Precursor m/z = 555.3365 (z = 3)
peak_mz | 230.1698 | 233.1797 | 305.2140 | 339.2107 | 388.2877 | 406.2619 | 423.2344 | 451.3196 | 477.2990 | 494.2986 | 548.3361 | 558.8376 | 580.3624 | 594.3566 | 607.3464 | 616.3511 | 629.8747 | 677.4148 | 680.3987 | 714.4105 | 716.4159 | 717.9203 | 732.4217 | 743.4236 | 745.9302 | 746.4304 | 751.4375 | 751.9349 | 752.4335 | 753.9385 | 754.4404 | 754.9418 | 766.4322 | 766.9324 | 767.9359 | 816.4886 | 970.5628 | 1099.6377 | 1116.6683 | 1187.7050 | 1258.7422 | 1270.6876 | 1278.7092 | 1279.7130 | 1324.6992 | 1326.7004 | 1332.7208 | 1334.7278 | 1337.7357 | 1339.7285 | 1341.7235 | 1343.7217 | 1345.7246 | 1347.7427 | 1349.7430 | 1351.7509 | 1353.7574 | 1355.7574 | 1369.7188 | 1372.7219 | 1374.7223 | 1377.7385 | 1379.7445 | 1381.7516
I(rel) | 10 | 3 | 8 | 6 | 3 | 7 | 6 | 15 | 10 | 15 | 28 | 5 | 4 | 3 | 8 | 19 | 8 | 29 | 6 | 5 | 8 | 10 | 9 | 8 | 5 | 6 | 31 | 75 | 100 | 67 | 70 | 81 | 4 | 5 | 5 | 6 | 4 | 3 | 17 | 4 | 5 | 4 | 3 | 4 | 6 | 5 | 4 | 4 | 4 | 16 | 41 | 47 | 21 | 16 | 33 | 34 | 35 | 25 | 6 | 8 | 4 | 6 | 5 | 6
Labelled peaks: y1+ (451.3196); y2+ (580.3624); y3+ (677.4148); y3++ (339.2107); y7+ (1116.6683); y7++ (558.8376); y8+ (1187.7050); y8++ (594.3566); y9+ (1258.7422); y9++ (629.8747); b1+ (406.2619); b2+ (477.2990); b3+ (548.3361); b5+ (732.4217); b7++ (494.2986); b9++ (607.3464); y4-NH3+ (816.4886); y7-NH3+ (1099.6377); b5-H2O+ (714.4105); b7-NH3+ (970.5628); cleaved tag (305.2140)
Sequence: (+304.21)-TAAPSVRPEK(+304.21) - very strong
Mods: a TMTpro tag on the N-terminus and a TMTpro tag on K10
Elemental formula: C61[13C]14H128N16[15N]4O21
Share of listed intensity explained: 19%
Backbone bonds with an ion: 7 of 9
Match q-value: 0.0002
Protein's organism: Homo sapiens
Order not fixed by the main ion series: P4-S5, V6-R7

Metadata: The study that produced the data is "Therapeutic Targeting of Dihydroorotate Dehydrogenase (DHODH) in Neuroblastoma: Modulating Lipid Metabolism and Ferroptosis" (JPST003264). The sample is from Homo sapiens. Sample conditions: strain: SK-N-BE(2)C; material: cells; medium: DMEM with 10% fetal bovine serum; mixed conditions: Regorafenib vs DMSO vehicle, DHODH shRNA knockdown vs LacZ control; fraction: fraction 7. The peptides result from digestion with trypsin. The fragmentation method was HCD, and the measurements were made on Orbitrap Fusion Lumos.